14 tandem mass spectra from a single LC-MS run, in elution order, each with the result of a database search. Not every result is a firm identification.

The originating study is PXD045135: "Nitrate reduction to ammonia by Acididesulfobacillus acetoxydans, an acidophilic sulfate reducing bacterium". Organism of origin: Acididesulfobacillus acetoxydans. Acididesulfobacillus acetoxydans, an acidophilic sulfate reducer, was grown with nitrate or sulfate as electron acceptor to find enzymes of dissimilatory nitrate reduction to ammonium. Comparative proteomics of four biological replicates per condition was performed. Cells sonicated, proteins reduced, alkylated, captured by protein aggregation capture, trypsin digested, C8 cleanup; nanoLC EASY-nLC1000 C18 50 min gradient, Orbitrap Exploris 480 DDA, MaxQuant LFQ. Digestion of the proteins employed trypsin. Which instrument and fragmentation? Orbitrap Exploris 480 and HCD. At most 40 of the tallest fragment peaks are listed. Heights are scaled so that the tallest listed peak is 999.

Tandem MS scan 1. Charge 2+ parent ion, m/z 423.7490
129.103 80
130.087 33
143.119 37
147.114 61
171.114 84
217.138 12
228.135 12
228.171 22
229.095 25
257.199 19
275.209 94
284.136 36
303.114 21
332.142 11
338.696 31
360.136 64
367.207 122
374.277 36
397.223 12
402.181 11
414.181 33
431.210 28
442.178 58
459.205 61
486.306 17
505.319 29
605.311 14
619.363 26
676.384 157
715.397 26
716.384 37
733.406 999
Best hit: IGGNMVKK (prob. 99%)
Species: Acididesulfobacillus acetoxydans
Measured neutral mass: 845.483 Da
Order taken from the database: none
Fragment ions: [(129.103, "y1-H2O"), (130.087, "y1-NH3"), (143.119, "a2"), (147.114, "y1"), (171.114, "b2"), (228.135, "b3"), (228.171, "int VK"), (229.095, "int GGN"), (257.199, "y2-H2O"), (275.209, "y2"), (303.114, "int GNM"), (338.696, "y6++"), (360.136, "int GGNM"), (367.207, "y7++"), (374.277, "y3"), (402.181, "int GNMV"), (505.319, "y4"), (619.363, "y5"), (676.384, "y6"), (716.384, "y7-NH3"), (733.406, "y7")]

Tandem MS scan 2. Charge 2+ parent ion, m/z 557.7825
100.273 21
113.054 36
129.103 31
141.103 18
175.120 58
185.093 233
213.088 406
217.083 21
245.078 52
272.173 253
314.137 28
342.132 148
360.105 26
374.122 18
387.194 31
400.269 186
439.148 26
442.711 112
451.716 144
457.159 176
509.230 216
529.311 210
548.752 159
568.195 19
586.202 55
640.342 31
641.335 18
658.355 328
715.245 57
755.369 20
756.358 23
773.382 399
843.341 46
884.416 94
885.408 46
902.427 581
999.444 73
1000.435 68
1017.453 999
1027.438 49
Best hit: GAIEDYYRK (prob. 60%)
Measured neutral mass: 1113.550 Da
Fragment ions: [(129.103, "y1-H2O")]

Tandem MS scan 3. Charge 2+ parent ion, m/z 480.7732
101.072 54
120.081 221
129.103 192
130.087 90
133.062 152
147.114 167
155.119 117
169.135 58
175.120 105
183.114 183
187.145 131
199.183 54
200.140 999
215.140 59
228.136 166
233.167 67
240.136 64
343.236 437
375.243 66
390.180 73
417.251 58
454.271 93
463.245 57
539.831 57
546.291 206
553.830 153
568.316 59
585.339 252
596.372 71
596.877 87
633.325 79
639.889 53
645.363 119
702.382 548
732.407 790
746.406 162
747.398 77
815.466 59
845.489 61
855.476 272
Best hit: NLFNQPVK with an M+1 precursor (prob. 90%)
Measured neutral mass: 959.532 Da (M+1 peak)
Order taken from the database: N4-Q5, P6-V7
Fragment ions: [(101.072, "imm Q"), (120.081, "imm F"), (129.103, "y1-H2O"), (130.087, "y1-NH3"), (147.114, "y1"), (200.140, "a2"), (228.136, "b2"), (343.236, "y3"), (390.180, "int FNQ"), (454.271, "y4-NH3"), (568.316, "y5-NH3"), (585.339, "y5"), (732.407, "y6"), (845.489, "y7")]
Probably mixed in: GSLGVELER, charge 2, m/z 480.26; its peaks: y1 175.120, y3 417.251, y4 546.291, y5 645.363, y6 702.382, y7 815.466

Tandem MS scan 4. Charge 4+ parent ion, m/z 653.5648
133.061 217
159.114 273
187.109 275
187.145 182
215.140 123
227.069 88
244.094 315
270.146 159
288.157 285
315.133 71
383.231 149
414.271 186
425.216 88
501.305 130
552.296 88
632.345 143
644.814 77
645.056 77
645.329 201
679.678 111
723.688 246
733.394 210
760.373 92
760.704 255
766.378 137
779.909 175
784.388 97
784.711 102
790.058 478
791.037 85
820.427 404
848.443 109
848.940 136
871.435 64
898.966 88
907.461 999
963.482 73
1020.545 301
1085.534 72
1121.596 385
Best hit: DQAQDQETHGGATSSAAEHFLRVR (prob. 90%)
Species: Acididesulfobacillus acetoxydans
Measured neutral mass: 2610.230 Da
Order taken from the database: D1-Q2, D5-Q6, G10-R24
Fragment ions: [(227.069, "b2-NH3"), (244.094, "b2"), (315.133, "b3"), (723.688, "y20+++"), (766.378, "y21+++"), (779.909, "y15++"), (790.058, "y22+++"), (848.443, "y16++"), (848.940, "y16++ isotope"), (898.966, "y17++"), (963.482, "y18++")]
Probably mixed in: SVTLSSTMSPAVK, charge 2, m/z 654.35; its peaks: b2 187.109, b3 288.157, y4 414.271, y5 501.305, y6 632.345, y7 733.394, y8 820.427, y9 907.461, y10 1020.545, y11 1121.596

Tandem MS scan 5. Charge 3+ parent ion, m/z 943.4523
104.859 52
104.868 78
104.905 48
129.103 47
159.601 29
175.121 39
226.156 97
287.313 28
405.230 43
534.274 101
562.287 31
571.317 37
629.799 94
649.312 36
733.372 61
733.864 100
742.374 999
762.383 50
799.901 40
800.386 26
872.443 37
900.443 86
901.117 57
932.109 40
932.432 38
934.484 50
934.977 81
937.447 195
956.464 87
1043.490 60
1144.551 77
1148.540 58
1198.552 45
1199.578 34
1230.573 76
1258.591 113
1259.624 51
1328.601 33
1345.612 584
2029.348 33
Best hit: EFRPLSQEQDDPKNTSGHLDEMVR (prob. 90%)
Species: Acididesulfobacillus acetoxydans
Measured neutral mass: 2827.335 Da
Order taken from the database: F2-R3, P4-D10, P12-K13, G17-H18, L19-D20, M22-V23
Fragment ions: [(175.121, "y1"), (226.156, "int PK"), (405.230, "y3"), (534.274, "y4"), (629.799, "y11++"), (733.372, "y13-H2O++"), (733.864, "y13-NH3++"), (742.374, "y13++"), (762.383, "y6"), (900.443, "y23+++"), (937.447, "p-H2O+++"), (956.464, "y8"), (1043.490, "y9"), (1144.551, "y10"), (1198.552, "y21++"), (1230.573, "b10"), (1258.591, "y11"), (1328.601, "b11-NH3"), (1345.612, "b11")]

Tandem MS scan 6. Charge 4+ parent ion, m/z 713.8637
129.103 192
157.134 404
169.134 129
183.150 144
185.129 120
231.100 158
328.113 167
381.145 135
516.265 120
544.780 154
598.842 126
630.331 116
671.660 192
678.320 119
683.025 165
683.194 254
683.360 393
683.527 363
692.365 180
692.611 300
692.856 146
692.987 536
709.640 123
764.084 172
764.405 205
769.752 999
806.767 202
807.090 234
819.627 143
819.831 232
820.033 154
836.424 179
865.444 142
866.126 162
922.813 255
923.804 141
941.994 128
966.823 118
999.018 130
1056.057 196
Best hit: EESAEPVDLTGRPISNHEELQRFAK (prob. 60%)
Measured neutral mass: 2851.426 Da
Fragment ions: [(129.103, "y1-H2O"), (231.100, "a2"), (328.113, "b3-H2O"), (678.320, "int PISNHE"), (769.752, "y20+++"), (836.424, "y22+++"), (865.444, "y23+++"), (941.994, "y16++"), (1056.057, "y18++")]

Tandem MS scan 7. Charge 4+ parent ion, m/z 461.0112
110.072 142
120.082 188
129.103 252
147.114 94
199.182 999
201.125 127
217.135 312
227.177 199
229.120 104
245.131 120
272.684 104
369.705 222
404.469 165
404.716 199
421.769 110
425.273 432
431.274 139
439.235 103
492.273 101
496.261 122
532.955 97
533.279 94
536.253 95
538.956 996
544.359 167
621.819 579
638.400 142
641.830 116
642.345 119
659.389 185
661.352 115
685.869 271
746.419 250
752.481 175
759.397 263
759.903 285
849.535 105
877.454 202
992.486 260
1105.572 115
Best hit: IIPFKHLDMSDLQRK (prob. 99%)
Species: Acididesulfobacillus acetoxydans
Measured neutral mass: 1840.016 Da
Order taken from the database: Q13-R14
Fragment ions: [(110.072, "imm H"), (120.082, "imm F"), (129.103, "y1-H2O"), (147.114, "y1"), (199.182, "a2"), (201.125, "int LD-CO"), (217.135, "int PF-CO"), (227.177, "b2"), (229.120, "int LD"), (245.131, "int PF"), (272.684, "y4++"), (404.469, "y13++++"), (404.716, "y13++++ isotope"), (425.273, "b7++"), (431.274, "y3"), (439.235, "y7++"), (538.956, "y13+++"), (544.359, "y4"), (621.819, "y10++"), (659.389, "y5"), (685.869, "y11++"), (746.419, "y6"), (759.397, "y12++"), (759.903, "y12++ isotope"), (849.535, "b7"), (877.454, "y7"), (992.486, "y8"), (1105.572, "y9")]

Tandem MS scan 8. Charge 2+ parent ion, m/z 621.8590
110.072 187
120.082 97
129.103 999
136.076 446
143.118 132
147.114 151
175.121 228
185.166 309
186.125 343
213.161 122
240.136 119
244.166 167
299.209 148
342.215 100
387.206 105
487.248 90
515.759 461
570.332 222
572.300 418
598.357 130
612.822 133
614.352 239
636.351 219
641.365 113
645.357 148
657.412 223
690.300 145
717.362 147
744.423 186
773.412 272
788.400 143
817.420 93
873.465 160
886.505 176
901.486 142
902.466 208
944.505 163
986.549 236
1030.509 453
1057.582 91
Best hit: GKIEAVGGKVEVG (prob. 90%)
Species: Acididesulfobacillus acetoxydans
Measured neutral mass: 1241.703 Da
Order taken from the database: G1-K2, E4-A5, G7-G13
Fragment ions: [(186.125, "b2"), (299.209, "b3"), (570.332, "y6-H2O"), (598.357, "b6"), (645.357, "y7"), (744.423, "y8"), (944.505, "y10"), (1057.582, "y11")]

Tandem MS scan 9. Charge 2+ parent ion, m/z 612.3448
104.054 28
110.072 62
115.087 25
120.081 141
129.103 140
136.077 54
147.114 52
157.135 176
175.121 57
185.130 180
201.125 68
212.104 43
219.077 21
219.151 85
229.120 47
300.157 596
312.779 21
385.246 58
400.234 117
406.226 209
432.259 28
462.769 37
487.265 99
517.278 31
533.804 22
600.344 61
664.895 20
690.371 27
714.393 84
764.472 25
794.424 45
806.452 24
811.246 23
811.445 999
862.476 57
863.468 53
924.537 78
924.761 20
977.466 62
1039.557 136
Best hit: ALDLPNLSPGAR (prob. 99%)
Species: Acididesulfobacillus acetoxydans
Measured neutral mass: 1222.675 Da
Order taken from the database: A1-L2, P9-A11
Fragment ions: [(157.135, "a2"), (175.121, "y1"), (185.130, "b2"), (201.125, "int LS"), (212.104, "int PN"), (229.120, "int LD"), (300.157, "b3"), (400.234, "y4"), (406.226, "y8++"), (462.769, "y9++"), (487.265, "y5"), (600.344, "y6"), (714.393, "y7"), (794.424, "y8-NH3"), (806.452, "b8-H2O"), (811.445, "y8"), (924.537, "y9"), (1039.557, "y10")]

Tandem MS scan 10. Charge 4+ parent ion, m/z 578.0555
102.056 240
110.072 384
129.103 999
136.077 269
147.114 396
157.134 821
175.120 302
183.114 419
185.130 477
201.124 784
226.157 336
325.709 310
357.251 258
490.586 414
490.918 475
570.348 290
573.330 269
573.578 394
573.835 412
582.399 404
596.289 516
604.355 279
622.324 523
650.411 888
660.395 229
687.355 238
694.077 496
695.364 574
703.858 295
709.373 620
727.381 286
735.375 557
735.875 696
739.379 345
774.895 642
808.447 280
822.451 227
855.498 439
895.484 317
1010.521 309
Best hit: EYLAHLIPEGGYNAMPKLHR (prob. 90%)
Species: Acididesulfobacillus acetoxydans
Measured neutral mass: 2308.193 Da
Order taken from the database: E1-L6, P8-E9, G10-M15, P16-H19
Fragment ions: [(102.056, "a1"), (110.072, "imm H"), (136.077, "imm Y"), (175.120, "y1"), (325.709, "y5++"), (490.586, "y13+++"), (490.918, "y13+++ isotope"), (596.289, "b5-H2O"), (622.324, "y11++"), (650.411, "y5"), (709.373, "b6-H2O"), (727.381, "b6"), (735.375, "y13++"), (735.875, "y13++ isotope"), (822.451, "b7-H2O")]

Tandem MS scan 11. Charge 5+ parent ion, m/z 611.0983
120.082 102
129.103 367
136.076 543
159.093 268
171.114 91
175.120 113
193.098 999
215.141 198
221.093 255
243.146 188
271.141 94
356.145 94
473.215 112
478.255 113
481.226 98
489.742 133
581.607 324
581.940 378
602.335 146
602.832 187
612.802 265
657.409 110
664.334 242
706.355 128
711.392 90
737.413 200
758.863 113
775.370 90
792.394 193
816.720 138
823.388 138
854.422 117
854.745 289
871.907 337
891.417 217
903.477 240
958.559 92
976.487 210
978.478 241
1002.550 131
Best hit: GYGGGVIGRYTDLPEEYPHVAEFHTMR (prob. 90%)
Species: Acididesulfobacillus acetoxydans
Measured neutral mass: 3050.455 Da
Order taken from the database: G1-Y2, G3-V6, G8-L13, E16-Y17, P18-V20, A21-M26
Fragment ions: [(120.082, "imm F"), (136.076, "imm Y"), (171.114, "int IG"), (175.120, "y1"), (193.098, "a2"), (221.093, "b2"), (271.141, "int GGGV"), (356.145, "int PEE"), (473.215, "b6-H2O"), (581.607, "y14+++"), (581.940, "y14+++ isotope"), (612.802, "y10++"), (758.863, "y12++"), (816.720, "y20+++"), (823.388, "y13++"), (854.422, "y21+++"), (871.907, "y14++"), (891.417, "y7")]

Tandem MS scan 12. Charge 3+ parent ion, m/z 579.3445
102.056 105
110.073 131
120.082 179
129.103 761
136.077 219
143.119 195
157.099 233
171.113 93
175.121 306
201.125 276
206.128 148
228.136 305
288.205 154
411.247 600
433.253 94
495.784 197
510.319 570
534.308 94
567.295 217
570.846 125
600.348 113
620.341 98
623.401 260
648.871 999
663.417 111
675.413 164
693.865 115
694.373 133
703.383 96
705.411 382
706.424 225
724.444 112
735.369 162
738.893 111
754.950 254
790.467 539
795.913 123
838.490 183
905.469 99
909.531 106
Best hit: GVAVLPAVLDDRLEIR (prob. 90%)
Species: Acididesulfobacillus acetoxydans
Measured neutral mass: 1735.012 Da
Order taken from the database: G1-V2, A7-E14
Fragment ions: [(102.056, "imm E"), (129.103, "a2"), (143.119, "int VA-CO"), (157.099, "b2"), (171.113, "int VA"), (175.121, "y1"), (228.136, "b3"), (288.205, "y2"), (600.348, "y10++"), (648.871, "y11++"), (705.411, "y12++"), (754.950, "y13++"), (790.467, "y14++")]

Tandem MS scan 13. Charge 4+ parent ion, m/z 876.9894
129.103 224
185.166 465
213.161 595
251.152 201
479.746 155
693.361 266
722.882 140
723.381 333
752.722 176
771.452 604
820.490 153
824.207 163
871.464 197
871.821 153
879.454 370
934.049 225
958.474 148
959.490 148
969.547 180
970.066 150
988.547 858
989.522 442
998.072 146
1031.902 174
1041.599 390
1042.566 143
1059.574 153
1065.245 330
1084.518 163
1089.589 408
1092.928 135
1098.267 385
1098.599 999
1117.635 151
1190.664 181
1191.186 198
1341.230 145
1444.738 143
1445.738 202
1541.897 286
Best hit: VIVTEPGKWAQDVSQIDLTVSRDAKGQPVLVR (prob. 60%)
Measured neutral mass: 3503.928 Da
Fragment ions: [(185.166, "a2"), (213.161, "b2"), (934.049, "y17++"), (988.547, "y27+++"), (998.072, "y18++"), (1041.599, "y19++"), (1065.245, "y29+++"), (1098.267, "y30+++"), (1098.599, "y30+++ isotope"), (1341.230, "y24++")]
Probably mixed in: HLSNGLAWPIPITLSVSKEQAAGLK, charge 3, m/z 877.49; its peaks: b2 251.152, b8 879.454, b10 1089.589, y11 1117.635, y15 1541.897

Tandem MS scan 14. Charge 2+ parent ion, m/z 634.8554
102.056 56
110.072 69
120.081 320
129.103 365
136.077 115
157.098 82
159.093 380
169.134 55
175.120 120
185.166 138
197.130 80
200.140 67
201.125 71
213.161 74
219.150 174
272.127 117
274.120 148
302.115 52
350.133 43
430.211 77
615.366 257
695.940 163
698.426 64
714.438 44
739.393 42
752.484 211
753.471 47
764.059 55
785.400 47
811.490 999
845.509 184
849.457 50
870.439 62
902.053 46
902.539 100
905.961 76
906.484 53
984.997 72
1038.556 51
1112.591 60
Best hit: GVDWPVPVLMR (prob. 90%)
Species: Acididesulfobacillus acetoxydans
Measured neutral mass: 1267.696 Da
Order taken from the database: G1-V2, P7-M10
Fragment ions: [(129.103, "a2"), (157.098, "b2"), (159.093, "imm W"), (169.134, "int PV-CO"), (175.120, "y1"), (185.166, "int VL-CO"), (197.130, "int PV"), (213.161, "int VL"), (272.127, "b3"), (274.120, "int DW-CO"), (302.115, "int DW"), (615.366, "y5"), (714.438, "y6"), (811.490, "y7"), (1112.591, "y9")]